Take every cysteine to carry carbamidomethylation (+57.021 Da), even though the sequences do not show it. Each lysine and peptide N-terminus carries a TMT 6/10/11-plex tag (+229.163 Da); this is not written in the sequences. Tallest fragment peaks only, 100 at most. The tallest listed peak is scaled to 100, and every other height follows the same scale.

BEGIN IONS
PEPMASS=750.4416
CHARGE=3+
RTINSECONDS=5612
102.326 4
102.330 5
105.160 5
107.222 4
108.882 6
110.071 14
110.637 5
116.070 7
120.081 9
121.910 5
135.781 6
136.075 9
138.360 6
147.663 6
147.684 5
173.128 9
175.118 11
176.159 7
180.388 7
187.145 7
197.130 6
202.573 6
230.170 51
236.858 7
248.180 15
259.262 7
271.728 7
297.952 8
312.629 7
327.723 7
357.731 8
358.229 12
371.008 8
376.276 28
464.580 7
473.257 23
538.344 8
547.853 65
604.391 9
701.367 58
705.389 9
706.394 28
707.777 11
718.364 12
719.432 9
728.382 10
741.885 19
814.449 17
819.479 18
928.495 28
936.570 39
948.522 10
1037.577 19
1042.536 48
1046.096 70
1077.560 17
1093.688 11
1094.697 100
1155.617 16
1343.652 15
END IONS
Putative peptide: QDLDINNIPTYKK, very strong
Chemical formula: C93[13C]12H172N21[15N]3O29
Theoretical neutral mass: 2248.3036 Da
Bond coverage: 8 of 12
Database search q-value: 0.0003
Species: Felis catus
Residues the ladder does not order: L3-D4, P9-K12
Assigned peaks: immonium Y 136.075, whole tag 230.170, b1 358.229, y1 376.276, b2 473.257, y5(2+) 547.853, y6(2+) 604.391, b4 701.367, internal PTYK 719.432, b5 814.449, b6 928.495, b7 1042.536, y5 1094.697, b8 1155.617

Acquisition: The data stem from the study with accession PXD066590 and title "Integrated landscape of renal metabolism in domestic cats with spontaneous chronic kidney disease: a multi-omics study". Species sampled: Felis catus. The sample: material: kidney medulla. The proteins were cleaved with trypsin. The experiment used Orbitrap Fusion Lumos as its mass spectrometer.